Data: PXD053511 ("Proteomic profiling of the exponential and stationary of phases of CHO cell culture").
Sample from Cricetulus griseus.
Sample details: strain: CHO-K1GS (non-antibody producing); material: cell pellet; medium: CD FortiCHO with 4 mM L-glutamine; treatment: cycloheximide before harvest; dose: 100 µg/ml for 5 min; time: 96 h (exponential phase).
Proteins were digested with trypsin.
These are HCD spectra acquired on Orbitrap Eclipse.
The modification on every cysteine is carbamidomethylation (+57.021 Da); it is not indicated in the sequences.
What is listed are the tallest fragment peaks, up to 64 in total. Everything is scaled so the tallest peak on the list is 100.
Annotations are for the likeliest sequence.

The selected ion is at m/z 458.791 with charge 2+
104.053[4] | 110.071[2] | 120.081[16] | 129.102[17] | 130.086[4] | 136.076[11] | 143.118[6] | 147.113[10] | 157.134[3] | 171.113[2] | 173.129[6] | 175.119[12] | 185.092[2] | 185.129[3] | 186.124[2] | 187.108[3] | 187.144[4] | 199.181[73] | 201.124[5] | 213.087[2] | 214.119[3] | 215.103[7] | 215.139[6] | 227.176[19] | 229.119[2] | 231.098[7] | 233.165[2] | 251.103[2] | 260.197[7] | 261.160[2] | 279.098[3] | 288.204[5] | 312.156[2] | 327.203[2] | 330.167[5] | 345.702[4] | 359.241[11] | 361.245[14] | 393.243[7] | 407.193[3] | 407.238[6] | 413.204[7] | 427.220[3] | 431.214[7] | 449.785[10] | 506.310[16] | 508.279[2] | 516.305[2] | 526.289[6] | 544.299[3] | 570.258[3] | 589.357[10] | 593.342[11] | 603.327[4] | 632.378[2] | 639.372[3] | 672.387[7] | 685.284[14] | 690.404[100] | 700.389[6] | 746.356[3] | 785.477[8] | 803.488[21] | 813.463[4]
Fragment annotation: y1-H2O 129.102 | y1-NH3 130.086 | y1 147.113 | internal VT-CO 173.129 | internal LT-CO 187.144 | a2 199.181 | internal VT 201.124 | internal TE-H2O 213.087 | internal LT 215.139 | b2 227.176 | internal EV 229.119 | internal TE 231.098 | y2 260.197 | internal TEV-H2O 312.156 | internal TEV 330.167 | y6++ 345.702 | y3 361.245 | y7-H2O++ 393.243 | internal TEVT 431.214 | parent-H2O++ 449.785 | y5 589.357 | b6-H2O 639.372 | y6-H2O 672.387 | y6 690.404 | y7-H2O 785.477 | y7 803.488
Peptide call: LLTEVTLK
Certainty: firm
Mods: none
Chemical formula: C42H77N9O13
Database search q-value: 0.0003
Taxon: Cricetulus griseus
Neutral mass: 915.567 Da
Stretches of unproven order: E4-V5
Another precursor seems to contribute: KYDYDPSFAIR, charge 3, m/z 458.90; its peaks: y1 175.119 | y2 288.204 | y3 359.241 | b3 407.193 | y4 506.310 | b4 570.258 | y5 593.342 | b5 685.284